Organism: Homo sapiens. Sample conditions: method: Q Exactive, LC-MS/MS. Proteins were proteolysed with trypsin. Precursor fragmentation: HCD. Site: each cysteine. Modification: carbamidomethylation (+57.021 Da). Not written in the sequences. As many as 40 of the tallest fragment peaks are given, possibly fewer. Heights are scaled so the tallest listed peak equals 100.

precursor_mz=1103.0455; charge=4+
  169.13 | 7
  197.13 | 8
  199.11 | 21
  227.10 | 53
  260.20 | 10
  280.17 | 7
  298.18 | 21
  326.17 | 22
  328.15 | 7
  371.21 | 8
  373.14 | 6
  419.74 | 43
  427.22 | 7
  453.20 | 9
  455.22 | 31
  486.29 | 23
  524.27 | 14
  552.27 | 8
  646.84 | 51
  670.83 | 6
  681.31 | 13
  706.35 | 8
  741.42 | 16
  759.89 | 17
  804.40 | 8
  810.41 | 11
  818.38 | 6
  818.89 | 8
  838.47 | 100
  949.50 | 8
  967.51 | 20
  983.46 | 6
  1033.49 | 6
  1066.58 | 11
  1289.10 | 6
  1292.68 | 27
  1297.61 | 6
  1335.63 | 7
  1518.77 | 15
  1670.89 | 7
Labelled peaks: 260.20 y(2)+ +LK; 486.29 y(4)+ +PE; 741.42 y(7)+ +PSA; 371.21 y(7)++; 838.47 y(8)+ +P; 419.74 y(8)++; 967.51 y(9)+ +E; 1066.58 y(10)+ +V; 1292.68 y(12)+ +PE; 646.84 y(12)++; 1518.77 y(14)+ +PE; 759.89 y(14)++; 810.41 y(15)++ +T; 1335.63 b(11)+; 818.38 b(13)++ +NW; 1297.61 b(21)++; 949.50 y(9)-H2O+; 1289.10 b(21)-NH3++; 169.13 int PV-CO; 197.13 int PV; 199.11 int TP; 227.10 int EP; 280.17 int PVT-H2O; 298.18 int PVT; 326.17 int EPV; 328.15 int TPE; 373.14 int NEE; 427.22 int EPVT; 453.20 int PEPE; 455.22 int EEPV; 524.27 int PVTPE; 552.27 int PEPEV; 681.31 int PEPEVE; 818.89 b(13)++ isotope
Possible peptides:
1) YQGPRDFQTLENWMLQTLNEEPVTPEPEVEPPSAPELK: high
PTMs: none
Theoretical neutral mass: 4408.1209 Da
Matched intensity: 94%
From protein: Thioredoxin domain-containing protein 5 (TXNDC5, Q8NBS9)
Taxon: Homo sapiens
Residues whose order the peaks leave open: Y1-E11, N12-W13, M14-E21, P22-V23, P25-E26, P27-E28, P32-A34, P35-E36, L37-K38